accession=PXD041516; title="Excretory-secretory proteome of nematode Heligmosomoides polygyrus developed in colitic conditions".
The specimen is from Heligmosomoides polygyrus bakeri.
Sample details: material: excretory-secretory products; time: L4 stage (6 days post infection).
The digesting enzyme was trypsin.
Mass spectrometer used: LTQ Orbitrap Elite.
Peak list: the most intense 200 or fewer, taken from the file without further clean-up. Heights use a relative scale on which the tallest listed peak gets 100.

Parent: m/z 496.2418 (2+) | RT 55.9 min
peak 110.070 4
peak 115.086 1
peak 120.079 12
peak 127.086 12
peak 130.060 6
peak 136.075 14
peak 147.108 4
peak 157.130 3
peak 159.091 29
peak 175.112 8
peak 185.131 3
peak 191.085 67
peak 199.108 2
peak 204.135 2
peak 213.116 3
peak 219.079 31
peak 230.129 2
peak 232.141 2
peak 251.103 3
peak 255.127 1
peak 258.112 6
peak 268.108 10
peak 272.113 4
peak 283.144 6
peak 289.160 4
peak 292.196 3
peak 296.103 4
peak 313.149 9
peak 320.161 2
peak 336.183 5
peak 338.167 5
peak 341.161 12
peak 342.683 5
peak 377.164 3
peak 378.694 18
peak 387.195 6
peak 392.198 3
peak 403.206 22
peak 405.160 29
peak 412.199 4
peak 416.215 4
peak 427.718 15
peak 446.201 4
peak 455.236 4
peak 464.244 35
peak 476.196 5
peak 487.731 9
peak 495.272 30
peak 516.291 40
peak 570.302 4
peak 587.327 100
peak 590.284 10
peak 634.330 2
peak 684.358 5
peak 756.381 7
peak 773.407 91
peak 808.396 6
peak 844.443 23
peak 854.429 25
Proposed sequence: M(ox)AWALNNR
Confidence: 0.99
PTMs: oxidation on M1; Monoisotopic mass: 990.4705 Da; Share of listed intensity explained: 68%; Backbone bonds with an ion: 6 of 7; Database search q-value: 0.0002; Neutral mass: 990.469 Da
Peak annotations: 159.091: Imm-W | 191.085: a2 | 219.079: b2 | 289.160: y2 | 341.161: b3-CH4SO | 377.164: a3 | 378.694: y6-NH3^2+ | 403.206: y3 | 405.160: b3 | 412.199: b4-CH4SO | 464.244: parent-CH4SO^2+ | 476.196: b4 | 487.731: parent-NH3^2+ | 516.291: y4 | 570.302: y5-NH3 | 587.327: y5 | 756.381: y6-NH3 | 773.407: y6 | 844.443: y7